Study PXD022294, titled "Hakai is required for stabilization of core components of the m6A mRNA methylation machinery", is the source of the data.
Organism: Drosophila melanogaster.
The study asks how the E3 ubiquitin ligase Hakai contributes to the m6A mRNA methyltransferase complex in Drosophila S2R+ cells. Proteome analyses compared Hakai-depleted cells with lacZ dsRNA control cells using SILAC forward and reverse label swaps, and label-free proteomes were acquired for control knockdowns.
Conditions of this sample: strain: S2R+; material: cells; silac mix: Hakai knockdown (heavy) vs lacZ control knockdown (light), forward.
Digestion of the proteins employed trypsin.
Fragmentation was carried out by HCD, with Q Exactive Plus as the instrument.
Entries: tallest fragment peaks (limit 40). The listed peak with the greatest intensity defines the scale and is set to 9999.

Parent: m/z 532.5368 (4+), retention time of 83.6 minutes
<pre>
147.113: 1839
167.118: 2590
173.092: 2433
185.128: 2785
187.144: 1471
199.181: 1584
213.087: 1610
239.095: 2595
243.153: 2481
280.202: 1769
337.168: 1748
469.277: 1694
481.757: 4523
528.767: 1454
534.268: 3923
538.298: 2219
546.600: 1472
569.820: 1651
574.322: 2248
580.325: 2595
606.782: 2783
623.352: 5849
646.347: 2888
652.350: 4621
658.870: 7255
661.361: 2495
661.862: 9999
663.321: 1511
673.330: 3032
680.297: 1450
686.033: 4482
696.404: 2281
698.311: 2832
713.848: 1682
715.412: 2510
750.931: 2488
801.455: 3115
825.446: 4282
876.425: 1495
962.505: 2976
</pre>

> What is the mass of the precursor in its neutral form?
Result 2126.118 Da; calc: (m/z − 1.00728) × 4.

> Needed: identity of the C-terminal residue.
R (arginine).

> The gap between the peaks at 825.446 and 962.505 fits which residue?
Observed difference: 137.059. Matching residue: histidine (H). Residue mass: 137.059.

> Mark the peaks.
y(1) +R(+10) 185.13
y(4) +NAV 469.28
y(6) +QV 696.40
y(7) +E 825.45
y(8) +H 962.51
y(8)^2 481.76
y(9)^2 +L 538.30
y(11)^2 +GL 623.35
y(12)^2 +A 658.87
y(13)^2 +I 715.41
y(14)^2 +A 750.93
y(15)^2 +T 801.46
y(16)^3 +H 580.33
y(18)^3 +SE 652.35
y(19)^3 +T 686.03
b(2) +AT 173.09
b(7) 698.31
y(1)-H2O 167.12
b(7)-H2O 680.30

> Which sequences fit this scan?
* ATSEHTAIAGLLHEQVNAVR(+10) [very strong]

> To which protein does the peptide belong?
Vacuolar protein sorting-associated protein 33A (car, Q9Y1I2), residues 364 to 383.

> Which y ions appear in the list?
y1, y4, y6, y7, y8, y9, y11, y12, y13, y14, y15, y16, y18 and y19.